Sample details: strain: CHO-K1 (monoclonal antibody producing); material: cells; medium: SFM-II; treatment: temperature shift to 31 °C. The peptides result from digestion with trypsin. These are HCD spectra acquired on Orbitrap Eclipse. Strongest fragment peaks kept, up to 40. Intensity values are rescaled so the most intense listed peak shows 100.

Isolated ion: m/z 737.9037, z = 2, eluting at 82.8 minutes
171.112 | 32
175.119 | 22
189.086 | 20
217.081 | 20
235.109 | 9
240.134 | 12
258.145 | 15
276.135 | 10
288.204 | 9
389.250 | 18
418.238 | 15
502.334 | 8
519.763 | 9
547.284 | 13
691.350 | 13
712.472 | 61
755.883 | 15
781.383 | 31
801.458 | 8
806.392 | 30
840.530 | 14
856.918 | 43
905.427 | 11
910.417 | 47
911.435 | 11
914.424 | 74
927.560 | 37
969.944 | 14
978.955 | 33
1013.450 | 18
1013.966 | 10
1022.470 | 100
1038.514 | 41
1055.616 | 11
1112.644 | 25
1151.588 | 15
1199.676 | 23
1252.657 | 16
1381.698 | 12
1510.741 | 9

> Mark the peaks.
* 175.119 = y1 +R
* 288.204 = y2 +L
* 389.250 = y3 +T
* 502.334 = y4 +L
* 712.472 = y6 +PL
* 840.530 = y7 +Q
* 927.560 = y8 +S
* 1055.616 = y9 +Q
* 1112.644 = y10 +G
* 1199.676 = y11 +S
* 276.135 = b3 +GAF

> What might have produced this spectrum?
GAFSGQSQPLLTLR
Reliability: firm, 99%
Likely co-fragmented peptide: GLSEDTTEETLKESFEGSVR, charge 3, m/z 738.68; its peaks: b2 171.112, b3 258.145, y4 418.238, y5 547.284, y7 781.383, y9 1038.514, y11 1252.657, y12 1381.698, y13 1510.741